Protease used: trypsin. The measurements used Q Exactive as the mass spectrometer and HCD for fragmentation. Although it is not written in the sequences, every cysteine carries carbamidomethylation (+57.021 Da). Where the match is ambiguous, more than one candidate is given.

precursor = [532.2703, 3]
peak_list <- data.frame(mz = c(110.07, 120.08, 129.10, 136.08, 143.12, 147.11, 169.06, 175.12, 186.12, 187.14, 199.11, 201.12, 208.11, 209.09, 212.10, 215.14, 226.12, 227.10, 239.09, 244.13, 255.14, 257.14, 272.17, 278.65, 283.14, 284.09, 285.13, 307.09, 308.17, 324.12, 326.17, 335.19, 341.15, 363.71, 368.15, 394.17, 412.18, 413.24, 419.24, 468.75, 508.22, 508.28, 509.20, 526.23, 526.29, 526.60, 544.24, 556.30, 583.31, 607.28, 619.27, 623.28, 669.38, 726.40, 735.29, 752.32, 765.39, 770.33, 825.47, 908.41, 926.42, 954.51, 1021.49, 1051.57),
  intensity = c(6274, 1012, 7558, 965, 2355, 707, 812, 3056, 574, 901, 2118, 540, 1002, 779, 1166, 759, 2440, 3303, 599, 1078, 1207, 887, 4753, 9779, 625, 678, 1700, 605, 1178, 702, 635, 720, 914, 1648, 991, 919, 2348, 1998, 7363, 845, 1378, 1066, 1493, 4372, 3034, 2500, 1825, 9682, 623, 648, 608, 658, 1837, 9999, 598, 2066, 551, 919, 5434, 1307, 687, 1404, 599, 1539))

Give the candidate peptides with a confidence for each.
EGDKNPEVGIHFPR 0.99

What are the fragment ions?
175.12	y(1) +R
272.17	y(2) +P
419.24	y(3) +F
556.30	y(4) +H
278.65	y(4) 2+
669.38	y(5) +I
335.19	y(5) 2+
726.40	y(6) +G
363.71	y(6) 2+
825.47	y(7) +V
413.24	y(7) 2+
954.51	y(8) +E
1051.57	y(9) +P
526.29	y(9) 2+
583.31	y(10) 2+ +N
544.24	b(5)
770.33	b(7) +PE
926.42	b(9) +VG
255.14	y(2)-NH3
468.75	y(8)-H2O 2+
169.06	b(2)-H2O
284.09	b(3)-H2O
412.18	b(4)-H2O
526.23	b(5)-H2O
623.28	b(6)-H2O
752.32	b(7)-H2O
908.41	b(9)-H2O
1021.49	b(10)-H2O
199.11	int PE-CO
209.09	int PE-H2O
212.10	int NP
227.10	int PE
244.13	int DK
257.14	int HF-CO
285.13	int HF
308.17	int GIH
326.17	int PEV
341.15	int NPE
110.07	H immonium
120.08	F immonium